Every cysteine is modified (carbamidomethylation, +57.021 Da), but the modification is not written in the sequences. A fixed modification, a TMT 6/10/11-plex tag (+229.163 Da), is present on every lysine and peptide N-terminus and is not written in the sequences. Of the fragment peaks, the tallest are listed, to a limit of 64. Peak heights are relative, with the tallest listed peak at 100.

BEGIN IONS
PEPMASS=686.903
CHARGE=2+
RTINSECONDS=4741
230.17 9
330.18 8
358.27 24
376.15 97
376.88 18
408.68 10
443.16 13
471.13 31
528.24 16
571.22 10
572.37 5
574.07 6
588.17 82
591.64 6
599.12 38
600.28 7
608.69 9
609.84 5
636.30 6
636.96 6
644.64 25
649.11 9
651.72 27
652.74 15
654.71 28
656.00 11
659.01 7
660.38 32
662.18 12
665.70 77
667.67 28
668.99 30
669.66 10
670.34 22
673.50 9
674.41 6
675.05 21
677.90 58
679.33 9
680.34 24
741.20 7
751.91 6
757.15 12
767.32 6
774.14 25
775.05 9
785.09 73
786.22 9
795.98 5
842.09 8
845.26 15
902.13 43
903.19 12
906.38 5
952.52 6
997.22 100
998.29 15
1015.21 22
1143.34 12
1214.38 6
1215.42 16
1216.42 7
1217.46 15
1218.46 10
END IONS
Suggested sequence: GAIGAWPDK (99%)
Modifications: only the fixed ones; Formula: C58[13C]8H103N13[15N]2O16; Theoretical neutral mass: 1371.7916 Da; Explained intensity: 54%; Species: Mus musculus; Measured neutral mass: 1371.791 Da
What each peak is: 997.22: b8, 376.15: y1, 588.17: y3, 785.09: b6, 677.90: parent-H2O²⁺, 902.13: y6, 599.12: b5, 471.13: b3, 774.14: y4, 1015.21: y7, 528.24: b4, 845.26: y5, 998.29: b8+i, 443.16: a3, 757.15: y4-NH3 or a6, 903.19: y6+i, 571.22: y3-NH3 or a5, 786.22: b6+i, 775.05: y4+i, 330.18: a2, 600.28: b5+i, 767.32: b6-H2O

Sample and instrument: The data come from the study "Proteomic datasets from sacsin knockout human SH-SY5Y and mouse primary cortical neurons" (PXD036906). Origin (species): Mus musculus. Digest: trypsin. MS2 fragmentation method: CID. Fragment m/z values are accurate only to about 0.5.